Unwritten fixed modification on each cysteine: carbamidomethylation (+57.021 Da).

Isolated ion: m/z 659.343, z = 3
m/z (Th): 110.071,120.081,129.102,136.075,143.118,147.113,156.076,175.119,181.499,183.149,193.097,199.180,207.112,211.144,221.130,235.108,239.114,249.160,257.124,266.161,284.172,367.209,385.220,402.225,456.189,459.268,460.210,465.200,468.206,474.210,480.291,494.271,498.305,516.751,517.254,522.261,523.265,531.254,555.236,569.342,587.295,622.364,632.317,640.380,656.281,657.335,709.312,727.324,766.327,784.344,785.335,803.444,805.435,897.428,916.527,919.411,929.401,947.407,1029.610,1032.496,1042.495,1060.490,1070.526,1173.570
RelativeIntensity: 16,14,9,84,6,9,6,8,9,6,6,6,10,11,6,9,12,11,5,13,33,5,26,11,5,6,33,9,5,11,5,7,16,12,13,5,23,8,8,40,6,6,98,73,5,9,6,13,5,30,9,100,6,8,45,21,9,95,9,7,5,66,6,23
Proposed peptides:
* GLCHSTAGYLLYAALTHK (almost certain, 99%)
Chemical formula: C89H138N24O25S; Theoretical neutral mass: 1974.9986 Da; Backbone bonds with an ion: 14 of 17; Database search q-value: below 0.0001; Protein: Acetyl-coenzyme A synthetase (TGME49_266640, A0A125YT21); Protein positions: 329-346; Neutral mass: 1975.007 Da
Interpreted peaks: imm H (110.07) | y1-H2O (129.10) | imm Y (136.08) | a2 (143.12) | y1 (147.11) | internal-YA-CO (207.11) | internal-YA (235.11) | internal-TH (239.11) | y2-H2O (266.16) | y2 (284.17) | y3-H2O (367.21) | y3 (385.22) | y7++ (402.23) | b9-H2O++ (465.20) | b4 (468.21) | b9++ (474.21) | y4-H2O (480.29) | y4 (498.31) | b5 (555.24) | y5 (569.34) | b11++ (587.30) | y6-H2O (622.36) | y6 (640.38) | b6 (656.28) | b7-H2O (709.31) | b7 (727.32) | b8-H2O (766.33) | b8 (784.34) | y7 (803.44) | y8 (916.53) | a9 (919.41) | b9-H2O (929.40) | b9 (947.41) | y9 (1029.61) | a10 (1032.50) | b10 (1060.49) | b11 (1173.57)

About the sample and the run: organism=Toxoplasma gondii ME49. Conditions of this sample: strain: ME49; extract: in-gel tryptic digest. Digestion: trypsin. Data acquired on Orbitrap Eclipse.